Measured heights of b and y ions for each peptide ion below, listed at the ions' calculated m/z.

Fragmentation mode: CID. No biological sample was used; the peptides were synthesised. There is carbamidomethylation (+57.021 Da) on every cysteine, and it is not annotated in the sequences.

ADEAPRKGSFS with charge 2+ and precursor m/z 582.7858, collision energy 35
978.50, 20 y9
912.45, 20 b9
849.46, 110 y8
825.42, 20 b8
778.42, 400 y7
768.40, 50 b7
681.37, 20 y6
640.30, 40 b6
547.27, 150 y10^2
530.26, 50 b10^2
525.27, 50 y5
489.75, 999 y9^2
456.73, 30 b9^2
425.23, 529 y8^2
413.21, 10 b8^2
389.71, 90 y7^2
387.15, 50 b4
341.19, 30 y6^2
316.11, 110 b3
253.12, 30 y2
187.07, 70 b2

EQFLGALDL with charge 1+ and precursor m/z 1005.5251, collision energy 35
876.48, 31 y8
874.43, 897 b8
759.40, 999 b7
748.42, 377 y7
646.32, 418 b6
601.36, 377 y6
575.28, 61 b5
518.26, 92 b4
488.27, 92 y5
431.25, 31 y4
405.18, 41 b3
360.21, 20 y3

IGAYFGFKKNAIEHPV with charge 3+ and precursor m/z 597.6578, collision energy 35
1012.56, 20 b9
907.50, 30 y8
884.47, 20 b8
839.44, 939 y15^2
837.44, 10 b15^2
810.93, 350 y14^2
788.92, 999 b14^2
779.40, 90 y7
775.41, 210 y13^2
756.37, 10 b7
720.39, 20 b13^2
693.88, 549 y12^2
665.36, 50 y6
655.87, 30 b12^2
620.35, 190 y11^2
563.81, 30 b10^2
552.28, 40 b5
518.30, 30 y9^2
506.78, 30 b9^2
481.24, 60 y4
454.25, 40 y8^2
442.74, 40 b8^2
405.21, 20 b4
352.20, 30 y3
242.15, 50 b3
215.14, 150 y2
171.11, 10 b2

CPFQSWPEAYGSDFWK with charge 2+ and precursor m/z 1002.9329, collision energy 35
1858.75, 10 b15
1747.78, 30 y14
1672.67, 20 b14
1600.71, 30 y13
1525.61, 60 b13
1472.65, 260 y12
1385.62, 200 y11
1266.52, 40 b10
1199.54, 999 y10
1103.46, 30 b9
1102.48, 40 y9
1032.42, 30 b8
973.44, 100 y8
922.92, 30 y15^2
903.38, 50 b7
902.40, 100 y7
874.39, 60 y14^2
806.33, 120 b6
800.86, 10 y13^2
739.34, 180 y6
682.32, 20 y5
620.25, 70 b5
595.29, 20 y4
533.22, 70 b4
480.26, 30 y3
405.16, 80 b3
333.19, 20 y2

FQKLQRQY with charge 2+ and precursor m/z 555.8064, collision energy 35
929.53, 20 b7
835.48, 929 y6
801.47, 190 b6
707.38, 999 y5
645.37, 70 b5
594.30, 619 y4
517.31, 270 b4
482.27, 120 y7^2
466.24, 729 y3
465.27, 799 b7^2
418.24, 789 y6^2
404.23, 90 b3
401.24, 170 b6^2
310.14, 50 y2
276.13, 559 b2
259.16, 180 b4^2
182.08, 30 y1

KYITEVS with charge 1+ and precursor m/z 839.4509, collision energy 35
734.41, 999 b6
711.36, 20 y6
635.34, 250 b5
548.29, 20 y5
506.30, 40 b4
405.25, 60 b3

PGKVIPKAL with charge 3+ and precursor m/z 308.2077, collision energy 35
495.33, 73 b5
428.29, 999 y4
413.28, 91 y8^2
396.26, 109 b8^2
382.24, 109 b4
360.74, 73 b7^2
331.23, 18 y3
296.69, 36 b6^2
283.18, 73 b3
271.19, 36 y5^2
248.17, 854 b5^2
214.65, 272 y4^2
191.63, 18 b4^2
132.10, 54 y1

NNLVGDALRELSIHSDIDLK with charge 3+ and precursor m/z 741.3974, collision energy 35
1395.76, 40 b13
1195.64, 20 b11
1082.56, 20 b10
1038.54, 80 b19^2
1027.54, 30 y9
997.55, 130 y18^2
982.00, 999 b18^2
953.52, 10 b9
940.51, 220 y8
924.48, 40 b17^2
891.47, 310 y16^2
867.94, 130 b16^2
862.96, 30 y15^2
827.43, 60 y7
810.43, 20 b15^2
805.45, 60 y14^2
769.93, 10 y13^2
766.91, 60 b14^2
713.39, 40 y12^2
698.38, 30 b13^2
690.37, 70 y6
684.33, 120 b7
641.84, 10 b12^2
635.34, 20 y11^2
613.29, 30 b6
603.33, 10 y5
598.33, 10 b11^2
541.78, 20 b10^2
514.27, 10 y9^2
488.31, 60 y4
477.26, 10 b9^2
470.76, 20 y8^2
441.25, 30 b4
414.22, 20 y7^2
342.18, 120 b3
260.20, 170 y2
229.09, 40 b2

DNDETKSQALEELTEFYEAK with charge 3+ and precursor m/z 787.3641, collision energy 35
1473.67, 31 b13
1442.70, 20 y12
1371.67, 31 y11
1360.59, 71 b12
1258.58, 102 y10
1231.54, 102 b11
1129.54, 153 y9
1123.03, 31 y19^2
1107.49, 724 b19^2
1102.50, 143 b10
1071.97, 275 b18^2
1066.01, 41 y18^2
1008.49, 336 y17^2
1007.45, 724 b17^2
1000.50, 357 y8
989.42, 173 b9
943.97, 82 y16^2
925.92, 560 b16^2
918.38, 173 b8
893.45, 61 y15^2
887.41, 999 y7
852.38, 367 b15^2
829.40, 20 y14^2
737.34, 795 b13^2
721.86, 61 y12^2
703.29, 163 b6
686.34, 102 y11^2
680.80, 530 b12^2
657.32, 612 y5
629.80, 51 y10^2
616.28, 265 b11^2
575.19, 82 b5
565.27, 20 y9^2
551.75, 71 b10^2
510.26, 479 y4
500.75, 51 y8^2
495.21, 61 b9^2
474.15, 82 b4
444.21, 20 y7^2
395.66, 20 b7^2
347.19, 245 y3
345.10, 31 b3
329.17, 173 y5^2
230.08, 10 b2

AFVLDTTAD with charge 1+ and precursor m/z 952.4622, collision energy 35
881.43, 40 y8
819.42, 999 b8
748.39, 539 b7
734.36, 60 y7
647.34, 260 b6
635.29, 140 y6
546.29, 110 b5
522.20, 30 y5
431.27, 30 b4
407.18, 10 y4
318.18, 20 b3

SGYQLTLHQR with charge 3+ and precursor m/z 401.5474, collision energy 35
767.45, 20 y6
654.37, 20 y5
558.30, 400 y9^2
553.32, 10 y4
549.27, 20 b5
529.79, 999 y8^2
450.73, 30 b8^2
448.26, 270 y7^2
440.24, 80 y3
436.18, 10 b4
384.23, 220 y6^2
327.69, 80 y5^2
308.12, 60 b3
303.18, 20 y2
220.62, 20 y3^2
145.06, 70 b2

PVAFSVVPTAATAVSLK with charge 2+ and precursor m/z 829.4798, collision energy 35
1461.83, 50 y15
1390.79, 50 y14
1311.73, 10 b14
1243.73, 140 y13
1156.69, 110 y12
1057.63, 450 y11
958.56, 999 y10
861.50, 10 y9
797.46, 20 b8
700.40, 280 b7
689.42, 20 y7
618.38, 10 y6
601.33, 120 b6
502.27, 40 b5
415.23, 60 b4
347.23, 10 y3
268.17, 30 b3